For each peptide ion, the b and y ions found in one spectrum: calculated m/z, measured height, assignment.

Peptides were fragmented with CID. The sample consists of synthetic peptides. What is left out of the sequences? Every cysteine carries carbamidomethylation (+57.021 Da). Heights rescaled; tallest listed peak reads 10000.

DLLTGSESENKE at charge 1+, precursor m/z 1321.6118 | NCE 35
BEGIN PEAKS
Ion at 390.1983, int. 300 <y3>
Ion at 443.2500, int. 300 <b4>
Ion at 500.2715, int. 200 <b5>
Ion at 519.2409, int. 400 <y4>
Ion at 587.3035, int. 500 <b6>
Ion at 606.2729, int. 3701 <y5>
Ion at 716.3461, int. 800 <b7>
Ion at 735.3156, int. 900 <y6>
Ion at 803.3781, int. 700 <b8>
Ion at 822.3476, int. 1300 <y7>
Ion at 879.3690, int. 3701 <y8>
Ion at 932.4207, int. 1200 <b9>
Ion at 980.4167, int. 5200 <y9>
Ion at 1046.4636, int. 1000 <b10>
Ion at 1093.5007, int. 3601 <y10>
Ion at 1174.5586, int. 1300 <b11>
Ion at 1206.5848, int. 10000 <y11>
END PEAKS

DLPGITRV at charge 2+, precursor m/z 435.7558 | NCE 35
BEGIN PEAKS
Ion at 229.1183, int. 400 <b2>
Ion at 321.7003, int. 10000 <y6++>
Ion at 375.2350, int. 400 <y3>
Ion at 377.2163, int. 600 <b7++>
Ion at 496.2766, int. 200 <b5>
Ion at 545.3406, int. 200 <y5>
Ion at 642.3933, int. 1200 <y6>
Ion at 753.4254, int. 400 <b7>
END PEAKS

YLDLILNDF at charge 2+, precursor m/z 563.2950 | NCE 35
BEGIN PEAKS
Ion at 166.0863, int. 1444 <y1>
Ion at 277.1547, int. 2556 <b2>
Ion at 392.1816, int. 1111 <b3>
Ion at 505.2657, int. 10000 <b4>
Ion at 508.2402, int. 6558 <y4>
Ion at 618.3497, int. 9556 <b5>
Ion at 621.3243, int. 6113 <y5>
Ion at 731.4338, int. 778 <b6>
Ion at 734.4083, int. 111 <y6>
Ion at 960.5037, int. 3223 <b8>
END PEAKS

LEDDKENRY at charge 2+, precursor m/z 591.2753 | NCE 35
BEGIN PEAKS
Ion at 243.1339, int. 2100 <b2>
Ion at 338.1823, int. 600 <y2>
Ion at 355.1850, int. 700 <y5++>
Ion at 358.1609, int. 900 <b3>
Ion at 412.6985, int. 2400 <y6++>
Ion at 452.2252, int. 4600 <y3>
Ion at 470.2120, int. 10000 <y7++>
Ion at 473.1878, int. 1801 <b4>
Ion at 500.7383, int. 1899 <b8++>
Ion at 534.7333, int. 2200 <y8++>
Ion at 581.2678, int. 6099 <y4>
Ion at 601.2828, int. 300 <b5>
Ion at 709.3628, int. 4299 <y5>
Ion at 730.3254, int. 1100 <b6>
Ion at 824.3897, int. 3201 <y6>
Ion at 844.3683, int. 200 <b7>
Ion at 939.4166, int. 3999 <y7>
Ion at 1068.4592, int. 300 <y8>
END PEAKS

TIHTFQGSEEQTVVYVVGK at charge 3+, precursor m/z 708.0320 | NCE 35
BEGIN PEAKS
Ion at 204.1343, int. 533 <y2>
Ion at 303.2027, int. 1200 <y3>
Ion at 352.1979, int. 400 <b3>
Ion at 402.2711, int. 1733 <y4>
Ion at 432.7631, int. 133 <y8++>
Ion at 436.7167, int. 267 <b8++>
Ion at 453.2456, int. 267 <b4>
Ion at 496.7924, int. 800 <y9++>
Ion at 501.2380, int. 667 <b9++>
Ion at 561.3137, int. 533 <y10++>
Ion at 565.3344, int. 6001 <y5>
Ion at 600.3140, int. 800 <b5>
Ion at 625.8350, int. 400 <y11++>
Ion at 629.7886, int. 3601 <b11++>
Ion at 664.4028, int. 10000 <y6>
Ion at 669.3510, int. 400 <y12++>
Ion at 680.3124, int. 5864 <b12++>
Ion at 697.8618, int. 800 <y13++>
Ion at 728.3726, int. 800 <b6>
Ion at 729.8466, int. 2134 <b13++>
Ion at 761.8910, int. 800 <y14++>
Ion at 763.4713, int. 4934 <y7>
Ion at 779.3808, int. 2267 <b14++>
Ion at 785.3940, int. 400 <b7>
Ion at 835.4252, int. 267 <y15++>
Ion at 860.9125, int. 933 <b15++>
Ion at 864.5189, int. 3999 <y8>
Ion at 872.4261, int. 933 <b8>
Ion at 885.9491, int. 133 <y16++>
Ion at 910.4467, int. 2666 <b16++>
Ion at 954.4785, int. 267 <y17++>
Ion at 959.9809, int. 3733 <b17++>
Ion at 988.4916, int. 533 <b18++>
Ion at 992.5775, int. 1600 <y9>
Ion at 1001.4687, int. 1200 <b9>
Ion at 1121.6201, int. 400 <y10>
Ion at 1130.5112, int. 800 <b10>
Ion at 1258.5698, int. 267 <b11>
END PEAKS

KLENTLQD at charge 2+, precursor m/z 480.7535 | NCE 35
BEGIN PEAKS
Ion at 242.1863, int. 600 <b2>
Ion at 262.1034, int. 3601 <y2>
Ion at 293.6634, int. 100 <b5++>
Ion at 350.2054, int. 2800 <b6++>
Ion at 371.2289, int. 1400 <b3>
Ion at 375.1874, int. 500 <y3>
Ion at 414.2347, int. 10000 <b7++>
Ion at 485.2718, int. 200 <b4>
Ion at 586.3195, int. 2000 <b5>
Ion at 590.2780, int. 900 <y5>
Ion at 699.4036, int. 6899 <b6>
Ion at 719.3206, int. 300 <y6>
Ion at 827.4622, int. 3999 <b7>
Ion at 832.4047, int. 200 <y7>
END PEAKS

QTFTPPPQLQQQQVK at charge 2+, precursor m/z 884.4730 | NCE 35
BEGIN PEAKS
Ion at 478.2296, int. 800 <b4>
Ion at 502.2984, int. 100 <y4>
Ion at 548.8091, int. 300 <y9++>
Ion at 597.3355, int. 400 <y10++>
Ion at 630.3569, int. 300 <y5>
Ion at 645.8619, int. 10000 <y11++>
Ion at 696.3857, int. 1200 <y12++>
Ion at 758.4155, int. 300 <y6>
Ion at 769.3879, int. 300 <b7>
Ion at 820.4437, int. 100 <y14++>
Ion at 871.4996, int. 300 <y7>
Ion at 1010.5306, int. 100 <b9>
Ion at 1096.6110, int. 400 <y9>
Ion at 1193.6637, int. 900 <y10>
Ion at 1290.7164, int. 5098 <y11>
Ion at 1391.7642, int. 400 <y12>
END PEAKS

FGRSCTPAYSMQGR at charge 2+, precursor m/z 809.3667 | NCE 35
BEGIN PEAKS
Ion at 360.1990, int. 303 <y3>
Ion at 361.1983, int. 1212 <b3>
Ion at 439.2029, int. 303 <b8++>
Ion at 448.2303, int. 454 <b4>
Ion at 455.2160, int. 152 <y8++>
Ion at 491.2395, int. 757 <y4>
Ion at 520.7346, int. 454 <b9++>
Ion at 564.2505, int. 303 <b10++>
Ion at 578.2715, int. 2576 <y5>
Ion at 585.7552, int. 152 <y10++>
Ion at 608.2609, int. 606 <b5>
Ion at 629.2712, int. 454 <y11++>
Ion at 693.8001, int. 303 <b12++>
Ion at 707.3217, int. 1061 <y12++>
Ion at 709.3086, int. 2122 <b6>
Ion at 722.3109, int. 606 <b13++>
Ion at 735.8325, int. 909 <y13++>
Ion at 741.3348, int. 1515 <y6>
Ion at 877.3985, int. 1515 <b8>
Ion at 909.4247, int. 10000 <y8>
Ion at 1010.4724, int. 2424 <y9>
Ion at 1040.4618, int. 2727 <b9>
Ion at 1127.4939, int. 1212 <b10>
Ion at 1170.5031, int. 1364 <y10>
Ion at 1257.5350, int. 4243 <y11>
Ion at 1258.5343, int. 3333 <b11>
Ion at 1386.5929, int. 606 <b12>
Ion at 1443.6144, int. 1212 <b13>
END PEAKS

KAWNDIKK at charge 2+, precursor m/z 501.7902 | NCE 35
BEGIN PEAKS
Ion at 147.1128, int. 1200 <y1>
Ion at 200.1394, int. 800 <b2>
Ion at 275.2078, int. 1200 <y2>
Ion at 386.2187, int. 700 <b3>
Ion at 388.2918, int. 9199 <y3>
Ion at 402.2242, int. 400 <y6++>
Ion at 428.7374, int. 400 <b7++>
Ion at 437.7427, int. 1899 <y7++>
Ion at 615.2885, int. 10000 <b5>
Ion at 617.3617, int. 1899 <y5>
Ion at 728.3726, int. 3301 <b6>
Ion at 803.4410, int. 4099 <y6>
Ion at 856.4676, int. 8999 <b7>
Ion at 874.4781, int. 8901 <y7>
END PEAKS

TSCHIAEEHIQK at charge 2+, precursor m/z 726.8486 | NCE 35
BEGIN PEAKS
Ion at 275.1714, int. 800 <y2>
Ion at 388.2554, int. 1100 <y3>
Ion at 486.1765, int. 2200 <b4>
Ion at 525.3143, int. 2700 <y4>
Ion at 533.2245, int. 1300 <b9++>
Ion at 552.7935, int. 2200 <y9++>
Ion at 589.7666, int. 700 <b10++>
Ion at 599.2606, int. 6001 <b5>
Ion at 632.8088, int. 4600 <y10++>
Ion at 654.3569, int. 10000 <y5>
Ion at 670.2977, int. 2000 <b6>
Ion at 676.3248, int. 1000 <y11++>
Ion at 783.3995, int. 2300 <y6>
Ion at 799.3403, int. 2100 <b7>
Ion at 854.4366, int. 9102 <y7>
Ion at 928.3829, int. 2500 <b8>
Ion at 967.5208, int. 3899 <y8>
Ion at 1065.4418, int. 2100 <b9>
Ion at 1104.5796, int. 1801 <y9>
Ion at 1178.5259, int. 3201 <b10>
Ion at 1264.6102, int. 200 <y10>
Ion at 1306.5845, int. 600 <b11>
END PEAKS

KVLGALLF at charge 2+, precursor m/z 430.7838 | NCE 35
BEGIN PEAKS
Ion at 166.0863, int. 4500 <y1>
Ion at 228.1707, int. 300 <b2>
Ion at 279.1703, int. 1500 <y2>
Ion at 341.2547, int. 1100 <b3>
Ion at 348.2444, int. 1500 <b7++>
Ion at 392.2544, int. 2100 <y3>
Ion at 398.2762, int. 200 <b4>
Ion at 469.3133, int. 2900 <b5>
Ion at 520.3130, int. 800 <y5>
Ion at 582.3973, int. 2300 <b6>
Ion at 633.3970, int. 500 <y6>
Ion at 695.4814, int. 10000 <b7>
END PEAKS

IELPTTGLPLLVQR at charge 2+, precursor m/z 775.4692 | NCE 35
BEGIN PEAKS
Ion at 243.1339, int. 600 <b2>
Ion at 303.1775, int. 500 <y2>
Ion at 356.2180, int. 700 <b3>
Ion at 402.2459, int. 700 <y3>
Ion at 515.3300, int. 400 <y4>
Ion at 597.8639, int. 10000 <y11++>
Ion at 628.4141, int. 100 <y5>
Ion at 654.4059, int. 4099 <y12++>
Ion at 655.3661, int. 3301 <b6>
Ion at 712.3876, int. 600 <b7>
Ion at 718.9272, int. 100 <y13++>
Ion at 725.4669, int. 5400 <y6>
Ion at 825.4716, int. 2700 <b8>
Ion at 838.5509, int. 600 <y7>
Ion at 895.5724, int. 2100 <y8>
Ion at 996.6201, int. 700 <y9>
Ion at 1035.6085, int. 300 <b10>
Ion at 1097.6677, int. 300 <y10>
Ion at 1148.6925, int. 600 <b11>
Ion at 1194.7205, int. 3899 <y11>
Ion at 1247.7610, int. 700 <b12>
Ion at 1307.8046, int. 300 <y12>
Ion at 1375.8196, int. 200 <b13>
END PEAKS